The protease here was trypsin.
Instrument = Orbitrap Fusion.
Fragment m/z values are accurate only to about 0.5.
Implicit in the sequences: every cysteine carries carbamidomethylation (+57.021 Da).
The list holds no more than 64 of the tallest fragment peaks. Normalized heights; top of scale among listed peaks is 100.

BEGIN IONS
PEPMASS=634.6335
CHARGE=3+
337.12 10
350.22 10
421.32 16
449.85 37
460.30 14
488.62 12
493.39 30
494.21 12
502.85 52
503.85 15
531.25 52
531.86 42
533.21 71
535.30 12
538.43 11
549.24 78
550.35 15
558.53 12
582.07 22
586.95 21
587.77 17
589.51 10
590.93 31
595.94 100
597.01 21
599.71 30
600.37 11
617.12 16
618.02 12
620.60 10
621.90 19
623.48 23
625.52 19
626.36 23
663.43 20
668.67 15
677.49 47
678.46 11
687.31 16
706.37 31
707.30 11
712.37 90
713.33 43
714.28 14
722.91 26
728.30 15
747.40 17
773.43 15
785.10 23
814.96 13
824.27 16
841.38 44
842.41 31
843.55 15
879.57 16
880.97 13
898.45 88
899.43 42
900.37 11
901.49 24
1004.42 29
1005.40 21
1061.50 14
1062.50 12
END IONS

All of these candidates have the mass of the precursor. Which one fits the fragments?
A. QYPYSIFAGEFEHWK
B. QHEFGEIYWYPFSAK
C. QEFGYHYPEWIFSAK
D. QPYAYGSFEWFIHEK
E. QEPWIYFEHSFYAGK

B, sequence QHEFGEIYWYPFSAK. Matched ions (b and y): 3 for A, 16 for B, 2 for C, 3 for D and 1 for E.

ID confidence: near certain, 99%
Marked peaks:
b7++ 421.32
y7++ 449.85
b8++ 502.85
y8++ 531.25
y5 549.24
y5 13C 550.35
b9++ 595.94
b10++ 677.49
y6 712.37
y6 13C 713.33
b6 728.30
b7 841.38
y7 898.45
y7 13C 899.43
b8 1004.42
b8 13C 1005.40
y8 1061.50
y8 13C 1062.50